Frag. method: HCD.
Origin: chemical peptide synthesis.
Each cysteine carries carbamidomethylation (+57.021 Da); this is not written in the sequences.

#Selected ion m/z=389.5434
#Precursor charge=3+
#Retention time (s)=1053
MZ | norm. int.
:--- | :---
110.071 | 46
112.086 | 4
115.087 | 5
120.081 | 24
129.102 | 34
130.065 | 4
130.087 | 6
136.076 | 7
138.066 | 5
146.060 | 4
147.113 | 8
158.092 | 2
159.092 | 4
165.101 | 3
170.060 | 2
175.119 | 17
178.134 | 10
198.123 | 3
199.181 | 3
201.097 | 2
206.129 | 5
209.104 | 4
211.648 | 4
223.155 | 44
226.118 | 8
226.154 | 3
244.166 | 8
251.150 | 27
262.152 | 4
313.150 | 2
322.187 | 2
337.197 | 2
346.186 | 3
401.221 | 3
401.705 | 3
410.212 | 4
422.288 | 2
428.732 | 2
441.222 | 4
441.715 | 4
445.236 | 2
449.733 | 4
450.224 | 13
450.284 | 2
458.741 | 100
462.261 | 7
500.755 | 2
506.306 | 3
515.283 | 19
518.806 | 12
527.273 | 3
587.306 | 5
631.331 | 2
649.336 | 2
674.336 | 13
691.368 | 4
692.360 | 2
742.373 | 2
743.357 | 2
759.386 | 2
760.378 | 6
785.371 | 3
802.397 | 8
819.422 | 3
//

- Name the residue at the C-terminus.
  The residue is arginine (R).

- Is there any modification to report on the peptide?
  No, none.

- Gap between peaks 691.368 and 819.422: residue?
  Spacing 128.054 -> glutamine (Q), residue mass 128.059.

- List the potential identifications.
  HLPQSWRSR (confidence 99%)

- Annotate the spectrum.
  * 458.741 = y7 2+
* 110.071 = imm(H)
* 223.155 = a2
* 251.150 = b2
* 515.283 = y8 2+
* 175.119 = y1
* 674.336 = y5-NH3
* 450.224 = y7-NH3 2+
* 226.118 = PQ internal
* 802.397 = y6-NH3
* 587.306 = y4-NH3
* 262.152 = y2
* 410.212 = y6 2+
* 449.733 = y7-H2O 2+
* 691.368 = y5
* 159.092 = imm(W)
* 112.086 = imm(R-NH3)
* 198.123 = PQ-CO internal
* 819.422 = y6
* 346.186 = y5 2+
* 401.705 = y6-NH3 2+
* 401.221 = y3-NH3
* 158.092 = y1-NH3
* 313.150 = PQS internal

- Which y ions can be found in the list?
  y1, y2, y5, y6, y7 and y8.

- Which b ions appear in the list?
  b2.

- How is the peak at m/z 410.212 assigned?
  The identity of the m/z 410.212 peak is y6 2+: the last 6 residues (QSWRSR), charge 2+.

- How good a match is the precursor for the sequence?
  Referenced to the computed m/z of 389.5441, the error is -1.8 ppm.